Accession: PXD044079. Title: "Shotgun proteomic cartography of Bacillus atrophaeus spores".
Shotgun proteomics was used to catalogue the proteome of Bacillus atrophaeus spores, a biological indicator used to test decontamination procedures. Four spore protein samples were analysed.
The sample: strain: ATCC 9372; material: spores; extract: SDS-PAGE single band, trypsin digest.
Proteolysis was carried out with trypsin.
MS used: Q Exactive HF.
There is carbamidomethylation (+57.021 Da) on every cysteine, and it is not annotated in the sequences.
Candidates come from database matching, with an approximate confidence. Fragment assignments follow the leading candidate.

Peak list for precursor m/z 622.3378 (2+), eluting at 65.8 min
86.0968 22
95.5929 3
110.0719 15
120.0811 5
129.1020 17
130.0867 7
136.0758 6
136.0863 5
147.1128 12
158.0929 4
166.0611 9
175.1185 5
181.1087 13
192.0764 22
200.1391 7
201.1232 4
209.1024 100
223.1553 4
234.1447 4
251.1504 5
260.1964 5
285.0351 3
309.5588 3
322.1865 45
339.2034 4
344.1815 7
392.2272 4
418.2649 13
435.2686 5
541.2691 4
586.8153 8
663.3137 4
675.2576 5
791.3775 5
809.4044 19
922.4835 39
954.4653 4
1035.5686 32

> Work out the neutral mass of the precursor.
A neutral mass of 1242.661 Da follows from (m/z − 1.00728) × 2.

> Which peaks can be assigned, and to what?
{"y1+ +K": 147.1128, "y2+ +I": 260.1964, "y4+ +GT": 418.2649, "y7+ +FED": 809.4044, "y8+ +L": 922.4835, "y9+ +I": 1035.5686, "y10++ +H": 586.8153, "b2+ +AH": 209.1024, "b3+ +I": 322.1865, "b4+ +L": 435.2686, "y1-H2O+": 129.1020, "y1-NH3+": 130.0867, "a2+": 181.1087, "int(HI-CO)": 223.1553, "int(HI)": 251.1504, "imm L/I": 86.0968, "imm H": 110.0719, "imm F": 120.0811}

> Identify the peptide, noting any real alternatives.
- AHILFEDGTIK 99%

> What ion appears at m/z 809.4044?
Peak at m/z 809.4044, assigned y7+: the last 7 residues (FEDGTIK), charge 1+.